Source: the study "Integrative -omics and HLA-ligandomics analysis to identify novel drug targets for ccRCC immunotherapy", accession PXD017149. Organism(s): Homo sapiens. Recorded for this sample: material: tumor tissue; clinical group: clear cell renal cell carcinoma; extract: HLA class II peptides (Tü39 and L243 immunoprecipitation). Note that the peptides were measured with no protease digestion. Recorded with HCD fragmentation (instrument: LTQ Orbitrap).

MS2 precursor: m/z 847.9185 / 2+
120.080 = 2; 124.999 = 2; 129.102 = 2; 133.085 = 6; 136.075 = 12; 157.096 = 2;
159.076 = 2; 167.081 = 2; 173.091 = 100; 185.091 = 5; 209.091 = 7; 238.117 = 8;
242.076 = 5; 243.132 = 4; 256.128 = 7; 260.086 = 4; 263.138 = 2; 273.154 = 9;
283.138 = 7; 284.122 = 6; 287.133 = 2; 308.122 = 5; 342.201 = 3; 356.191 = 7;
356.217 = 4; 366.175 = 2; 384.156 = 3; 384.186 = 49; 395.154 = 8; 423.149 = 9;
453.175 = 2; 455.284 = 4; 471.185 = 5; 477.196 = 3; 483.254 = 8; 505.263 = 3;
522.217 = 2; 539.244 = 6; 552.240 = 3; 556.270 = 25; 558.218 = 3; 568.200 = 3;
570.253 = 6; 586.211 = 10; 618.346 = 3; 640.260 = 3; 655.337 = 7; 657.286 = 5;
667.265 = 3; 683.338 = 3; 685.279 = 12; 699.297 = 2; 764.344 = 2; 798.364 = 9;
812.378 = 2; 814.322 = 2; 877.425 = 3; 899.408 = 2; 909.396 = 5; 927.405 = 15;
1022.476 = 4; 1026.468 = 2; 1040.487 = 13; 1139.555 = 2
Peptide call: DSGYYVLELVPSAQPG 99%
Chemical formula: C77H115N17O26 | Calculated monoisotopic mass: 1693.8199 Da | Bonds covered: 9 of 15 | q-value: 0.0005 | Protein: von Willebrand factor A domain-containing protein 1 (VWA1, Q6PCB0) | Position in protein: 239-254 | Order taken from the database: D1-G3, P11-Q14, P15-G16
Fragment annotation: 136.075 = Imm-Y, 157.096 = internal PS-CO, 159.076 = internal SA, 167.081 = internal PS-H2O, 173.091 = y2, 185.091 = internal PS, 238.117 = internal PSA-H2O, 242.076 = b3-H2O, 243.132 = internal LE, 256.128 = internal PSA, 260.086 = b3, 263.138 = internal YV, 283.138 = y3-H2O, 284.122 = y3-NH3, 287.133 = internal SAQ, 308.122 = internal SGY, 342.201 = internal VLE, 356.217 = internal LEL, 384.156 = internal GYY, 384.186 = internal PSAQ, 395.154 = a4, 423.149 = b4, 455.284 = internal VLEL, 471.185 = internal SGYY, 505.263 = internal YVLE, 539.244 = y6-NH3, 556.270 = y6, 558.218 = a5, 568.200 = b5-H2O, 586.211 = b5, 655.337 = y7, 657.286 = a6, 667.265 = b6-H2O, 685.279 = b6, 798.364 = b7, 899.408 = a8, 909.396 = b8-H2O, 927.405 = b8, 1022.476 = b9-H2O, 1040.487 = b9, 1139.555 = b10